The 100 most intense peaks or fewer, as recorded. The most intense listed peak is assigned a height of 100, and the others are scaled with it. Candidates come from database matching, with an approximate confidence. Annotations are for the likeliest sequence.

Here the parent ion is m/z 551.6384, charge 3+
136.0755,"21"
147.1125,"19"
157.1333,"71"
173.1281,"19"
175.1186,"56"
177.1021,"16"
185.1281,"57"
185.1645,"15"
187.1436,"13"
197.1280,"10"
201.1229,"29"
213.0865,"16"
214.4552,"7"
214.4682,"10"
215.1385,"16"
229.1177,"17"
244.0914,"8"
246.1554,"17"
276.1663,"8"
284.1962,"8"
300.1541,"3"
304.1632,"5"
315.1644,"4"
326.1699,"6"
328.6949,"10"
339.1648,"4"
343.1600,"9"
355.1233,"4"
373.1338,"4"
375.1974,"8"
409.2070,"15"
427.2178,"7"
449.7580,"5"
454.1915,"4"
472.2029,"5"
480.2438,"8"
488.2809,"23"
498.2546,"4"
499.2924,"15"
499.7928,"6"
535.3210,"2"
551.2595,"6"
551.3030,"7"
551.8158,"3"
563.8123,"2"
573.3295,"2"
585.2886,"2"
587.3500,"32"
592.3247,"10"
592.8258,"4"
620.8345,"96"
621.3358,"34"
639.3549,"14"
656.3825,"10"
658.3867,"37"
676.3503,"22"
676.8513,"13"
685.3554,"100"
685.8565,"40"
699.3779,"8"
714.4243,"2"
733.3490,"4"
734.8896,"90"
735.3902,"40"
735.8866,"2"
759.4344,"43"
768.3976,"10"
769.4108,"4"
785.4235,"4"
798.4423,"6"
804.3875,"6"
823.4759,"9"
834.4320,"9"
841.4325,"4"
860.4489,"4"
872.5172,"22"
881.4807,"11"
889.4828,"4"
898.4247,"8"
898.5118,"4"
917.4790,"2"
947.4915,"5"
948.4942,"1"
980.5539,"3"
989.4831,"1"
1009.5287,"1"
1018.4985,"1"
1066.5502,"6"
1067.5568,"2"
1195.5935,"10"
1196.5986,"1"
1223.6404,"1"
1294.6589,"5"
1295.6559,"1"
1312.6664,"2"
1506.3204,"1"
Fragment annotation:
y1 +R: 175.1186
y5: 656.3825
y5++: 328.6949
y6 +E: 785.4235
y7 +I: 898.5118
y7++: 449.7580
y8++ +V: 499.2924
y9++ +E: 563.8123
y10++ +G: 592.3247
y11++ +G: 620.8345
y12++ +E: 685.3554
y13++ +V: 734.8896
b2 +AL: 185.1281
b3 +V: 284.1962
y5-NH3: 639.3549
y6-NH3: 768.3976
y7-NH3: 881.4807
y8-NH3: 980.5539
y11-NH3: 1223.6404
y12-H2O++: 676.3503
a2: 157.1333
internal-VE-CO: 201.1229
internal-VE: 229.1177
internal-EGG: 244.0914
internal-VEGG: 343.1600
internal-EGGE: 373.1338
y8++ isotope: 499.7928
y10++ isotope: 592.8258
y11++ isotope: 621.3358
y12-H2O++ isotope: 676.8513
y12++ isotope: 685.8565
y13++ isotope: 735.3902
y13++ 2nd isotope: 735.8866
Putative IDs:
* ALVEGGEVIEPLRDR (confident, 99%)
Mods: none | Elemental formula: C71H121N21O24 | Calculated monoisotopic mass: 1651.8893 Da | Matched intensity: 59% | Precursor neutral mass: 1651.893 Da | Order not fixed by the main ion series: A1-L2, P11-D14

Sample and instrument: Protein digestion was performed with trypsin. Instrument for these spectra: Q Exactive.